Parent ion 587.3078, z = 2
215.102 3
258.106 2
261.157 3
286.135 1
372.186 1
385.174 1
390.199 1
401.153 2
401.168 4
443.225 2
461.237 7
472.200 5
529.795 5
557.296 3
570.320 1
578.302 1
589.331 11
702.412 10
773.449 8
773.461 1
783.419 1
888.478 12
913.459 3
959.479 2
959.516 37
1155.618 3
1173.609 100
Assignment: DVADAIKAEGGK
Posterior probability: 0.99
Matched intensity: 94%; Bond coverage: 9 of 11; Precursor neutral mass: 1172.601 Da; Order taken from the database: G10-K12
Peak identities: 1173.61 = prec, 959.52 = y10, 888.48 = y9, 589.33 = y6, 702.41 = y7, 773.45 = y8, 461.24 = y5, 529.80 = y11++, 472.20 = b5, 401.17 = b4, 261.16 = y3, 913.46 = b9, 215.10 = b2, 443.23 = y5-H2O, 258.11 = ADA internal, 372.19 = y4-H2O, 390.20 = y4, 286.14 = b3, 578.30 = prec-H2O++

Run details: The sample is from Caulobacter vibrioides NA1000. The sample was digested using trypsin. Analysis was carried out on timsTOF Pro.